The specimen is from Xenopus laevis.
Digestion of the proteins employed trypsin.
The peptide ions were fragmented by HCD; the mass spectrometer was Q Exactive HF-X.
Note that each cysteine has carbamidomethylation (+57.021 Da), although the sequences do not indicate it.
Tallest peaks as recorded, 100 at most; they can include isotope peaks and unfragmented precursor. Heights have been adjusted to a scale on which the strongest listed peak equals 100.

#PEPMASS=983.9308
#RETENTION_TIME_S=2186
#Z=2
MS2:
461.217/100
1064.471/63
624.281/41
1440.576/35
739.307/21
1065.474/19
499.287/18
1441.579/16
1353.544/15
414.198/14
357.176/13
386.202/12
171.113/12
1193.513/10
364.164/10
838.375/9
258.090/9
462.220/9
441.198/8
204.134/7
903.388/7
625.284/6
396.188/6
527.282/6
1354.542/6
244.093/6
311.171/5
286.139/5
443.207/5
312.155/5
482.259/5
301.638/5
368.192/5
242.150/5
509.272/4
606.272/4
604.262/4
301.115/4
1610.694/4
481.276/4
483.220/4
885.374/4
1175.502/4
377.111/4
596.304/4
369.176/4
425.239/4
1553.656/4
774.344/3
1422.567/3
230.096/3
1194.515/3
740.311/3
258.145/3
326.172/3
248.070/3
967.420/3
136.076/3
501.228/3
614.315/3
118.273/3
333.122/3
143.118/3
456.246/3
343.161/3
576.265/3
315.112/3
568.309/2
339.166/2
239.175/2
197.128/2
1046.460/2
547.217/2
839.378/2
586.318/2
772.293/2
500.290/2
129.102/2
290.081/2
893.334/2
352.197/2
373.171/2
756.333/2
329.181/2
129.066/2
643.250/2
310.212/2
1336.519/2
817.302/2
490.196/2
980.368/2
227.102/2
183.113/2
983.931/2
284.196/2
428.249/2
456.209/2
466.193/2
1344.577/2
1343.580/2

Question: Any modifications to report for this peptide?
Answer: No modification to report.

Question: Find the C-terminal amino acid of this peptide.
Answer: The residue is lysine (K).

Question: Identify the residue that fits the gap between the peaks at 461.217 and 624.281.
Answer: Gap of 163.064 observed, consistent with residue mass 163.063 for tyrosine (Y).

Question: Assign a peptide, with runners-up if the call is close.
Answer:
  LGADGLSCEPEVDYPCGK	0.99

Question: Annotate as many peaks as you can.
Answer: 129.066 internal GA, 129.102 y_1-18, 136.076 imm. Y, 143.118 a_2, 171.113 b_2, 204.134 y_2, 227.102 internal EP, 230.096 internal PC-28, 242.150 b_3, 244.093 internal GAD, 248.070 internal SC, 258.090 internal PC, 258.145 internal GLS, 286.139 internal DGL, 290.081 internal CE, 301.115 internal GADG, 315.112 internal PCG, 326.172 internal PEV, 329.181 a_4, 339.166 b_4-18, 357.176 b_4, 364.164 y_3, 373.171 internal DGLS, 377.111 internal SCE, 386.202 a_5, 396.188 b_5-18, 414.198 b_5, 441.198 internal PEVD, 443.207 y_4-18, 461.217 y_4, 462.220 y_4 13C, 490.196 internal LSCE, 499.287 a_6, 500.290 a_6 13C, 509.272 b_6-18, 527.282 b_6, 586.318 a_7, 596.304 b_7-18, 604.262 internal PEVDY, 614.315 b_7, 624.281 y_5, 625.284 y_5 13C, 739.307 y_6, 740.311 y_6 13C, 756.333 b_8-18, 774.344 b_8, 838.375 y_7, 839.378 y_7 13C, 885.374 b_9-18, 903.388 b_9, 967.420 y_8, 983.931 p^2+, 1046.460 y_9-18, 1064.471 y_9, 1065.474 y_9 13C, 1175.502 y_10-18, 1193.513 y_10, 1194.515 y_10 13C, 1336.519 y_11-17, 1343.580 b_13, 1344.577 b_13 13C, 1353.544 y_11, 1354.542 y_11 13C, 1422.567 y_12-18, 1440.576 y_12, 1441.579 y_12 13C, 1553.656 y_13, 1610.694 y_14

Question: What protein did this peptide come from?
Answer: Coagulation factor VII (XELAEV_18015590mg, A0A974DIP7), residues 182 to 199; it is shared, with other genes numbering 1.

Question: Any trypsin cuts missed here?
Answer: Missed sites: 0.

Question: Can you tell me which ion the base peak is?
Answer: Ion y_4 is the peak at m/z 461.217: the last 4 residues (PCGK), charge 1+.

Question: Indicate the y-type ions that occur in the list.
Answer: y2, y3, y4, y5, y6, y7, y8, y9, y10, y11, y12, y13 and y14.